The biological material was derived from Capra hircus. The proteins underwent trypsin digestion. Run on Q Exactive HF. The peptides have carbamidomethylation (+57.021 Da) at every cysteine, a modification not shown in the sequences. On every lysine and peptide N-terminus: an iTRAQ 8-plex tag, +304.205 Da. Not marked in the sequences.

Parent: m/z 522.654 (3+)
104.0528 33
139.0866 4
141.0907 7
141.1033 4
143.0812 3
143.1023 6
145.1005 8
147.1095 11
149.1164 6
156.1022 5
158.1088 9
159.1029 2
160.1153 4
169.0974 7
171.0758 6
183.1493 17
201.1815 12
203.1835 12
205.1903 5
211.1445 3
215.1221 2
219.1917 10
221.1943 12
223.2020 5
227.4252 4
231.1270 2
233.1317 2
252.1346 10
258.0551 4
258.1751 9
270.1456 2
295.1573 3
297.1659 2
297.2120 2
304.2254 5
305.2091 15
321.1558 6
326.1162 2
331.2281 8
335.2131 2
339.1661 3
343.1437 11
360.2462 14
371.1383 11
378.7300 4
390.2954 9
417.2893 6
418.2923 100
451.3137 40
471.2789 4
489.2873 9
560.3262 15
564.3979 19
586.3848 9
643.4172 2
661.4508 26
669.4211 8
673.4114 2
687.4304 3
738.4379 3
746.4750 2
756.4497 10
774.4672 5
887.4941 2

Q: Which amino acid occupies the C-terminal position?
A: K, lysine.

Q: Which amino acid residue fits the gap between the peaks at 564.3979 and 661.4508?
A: Subtraction gives 97.0529, which matches the residue mass of proline (P) (97.0528).

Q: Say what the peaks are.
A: imm(M) (104.0528) | PA internal (169.0974) | PL-CO internal (183.1493) | PL internal (211.1445) | PAT-H2O internal (252.1346) | PAT internal (270.1456) | whole tag (305.2091) | y3^2 (331.2281) | a1 (390.2954) | b1 (418.2923) | y1 (451.3137) | y2 (564.3979) | b3 (586.3848) | y3 (661.4508) | b4-H2O (669.4211) | b4 (687.4304) | b5-H2O (756.4497) | b5 (774.4672) | b6-H2O (887.4941)

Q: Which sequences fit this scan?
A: LPATSMPLK (99%)

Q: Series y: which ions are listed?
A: y1, y2 and y3.